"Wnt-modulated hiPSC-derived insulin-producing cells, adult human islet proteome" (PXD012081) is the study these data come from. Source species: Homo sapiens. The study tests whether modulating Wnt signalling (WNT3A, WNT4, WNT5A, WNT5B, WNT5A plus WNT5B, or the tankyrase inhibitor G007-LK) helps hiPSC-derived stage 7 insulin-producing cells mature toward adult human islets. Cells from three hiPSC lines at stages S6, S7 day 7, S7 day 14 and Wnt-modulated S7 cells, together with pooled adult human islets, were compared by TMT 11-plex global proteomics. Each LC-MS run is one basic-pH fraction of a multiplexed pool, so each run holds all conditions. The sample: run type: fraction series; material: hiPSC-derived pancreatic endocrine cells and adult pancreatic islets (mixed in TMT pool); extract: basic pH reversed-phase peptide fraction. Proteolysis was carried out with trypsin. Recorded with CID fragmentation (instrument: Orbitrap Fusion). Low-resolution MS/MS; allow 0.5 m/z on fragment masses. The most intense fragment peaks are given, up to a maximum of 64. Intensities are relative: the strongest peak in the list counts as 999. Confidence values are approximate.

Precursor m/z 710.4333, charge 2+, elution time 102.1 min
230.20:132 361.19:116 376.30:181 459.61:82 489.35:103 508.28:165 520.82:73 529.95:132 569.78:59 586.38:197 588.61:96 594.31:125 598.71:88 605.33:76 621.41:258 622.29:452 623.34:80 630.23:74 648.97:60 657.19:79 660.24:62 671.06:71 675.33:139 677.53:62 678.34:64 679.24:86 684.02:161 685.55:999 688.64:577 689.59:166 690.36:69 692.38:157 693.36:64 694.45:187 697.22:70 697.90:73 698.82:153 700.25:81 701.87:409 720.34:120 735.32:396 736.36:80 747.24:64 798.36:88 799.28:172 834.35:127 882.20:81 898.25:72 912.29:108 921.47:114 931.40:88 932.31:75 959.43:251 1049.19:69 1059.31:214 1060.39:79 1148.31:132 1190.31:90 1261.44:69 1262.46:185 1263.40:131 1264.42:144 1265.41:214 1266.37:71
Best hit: [TMT6plex]-DNYIPVIK[TMT6plex]
Probability correct: 99%
Modified residues: a TMT 6/10/11-plex tag on the N-terminus and a TMT 6/10/11-plex tag on K8; Calculated monoisotopic mass: 1418.8539 Da; Mass error: -1.3 ppm; Backbone bonds with an ion: 5 of 7; From protein: Rho-related BTB domain-containing protein 3 (RHOBTB3, O94955); Position in protein: 113-120; Species: Homo sapiens; Observed mass: 1418.852 Da; Order taken from the database: D1-Y3
Fragment matches:
mz,ion
376.30,y1+
489.35,y2+
588.61,y3+
685.55,y4+
798.36,y5+
622.29,b3+
735.32,b4+
931.40,b6+
605.33,b3-NH3+
594.31,a3+
701.87,parent-H2O++
623.34,b3+ isotope
736.36,b4+ isotope